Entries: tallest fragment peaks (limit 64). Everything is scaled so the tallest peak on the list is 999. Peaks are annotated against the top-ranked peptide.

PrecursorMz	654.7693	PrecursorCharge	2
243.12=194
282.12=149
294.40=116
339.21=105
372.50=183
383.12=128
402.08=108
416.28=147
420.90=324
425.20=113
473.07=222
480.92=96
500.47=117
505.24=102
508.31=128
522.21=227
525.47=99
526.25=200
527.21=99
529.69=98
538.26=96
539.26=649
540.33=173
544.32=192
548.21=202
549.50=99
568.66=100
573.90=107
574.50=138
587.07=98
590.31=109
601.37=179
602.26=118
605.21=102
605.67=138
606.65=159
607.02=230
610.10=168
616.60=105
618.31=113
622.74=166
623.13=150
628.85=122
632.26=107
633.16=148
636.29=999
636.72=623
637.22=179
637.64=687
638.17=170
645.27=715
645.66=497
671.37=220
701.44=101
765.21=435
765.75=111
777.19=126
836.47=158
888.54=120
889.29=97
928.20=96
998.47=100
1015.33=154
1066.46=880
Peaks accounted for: 243.12 -> b2; 473.07 -> b4; 505.24 -> y4-NH3; 522.21 -> y4; 526.25 -> b5-H2O; 544.32 -> b5; 601.37 -> b6; 637.64 -> y5; 645.66 -> precursor-H2O^2; 765.21 -> y7; 836.47 -> y8; 998.47 -> b10-NH3; 1015.33 -> b10; 1066.46 -> y10
Sequences that fit:
1) NQDDAGADDIM(ox)K: 99%
Elemental formula: C50H81N15O24S
Monoisotopic mass: 1307.5300 Da
Precursor error: -4.5 ppm
Matched intensity: 32%
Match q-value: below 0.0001
Protein match: Kinesin motor domain-containing protein (AB1Y20_009661, A0AB34K2N5)
Protein's organism: Prymnesium parvum
Neutral mass: 1307.524 Da
Residues whose order the peaks leave open: N1-Q2, D9-I10, M11-K12

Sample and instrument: This sample is of Prymnesium parvum origin. Conditions of this sample: strain: 12B1; material: lyophilized cell pellet; extract: tryptic peptides (urea/SDS lysate). For digestion, trypsin was used. Measured on Orbitrap Fusion (CID). Fragments were measured at unit resolution, so match them within 0.5 m/z.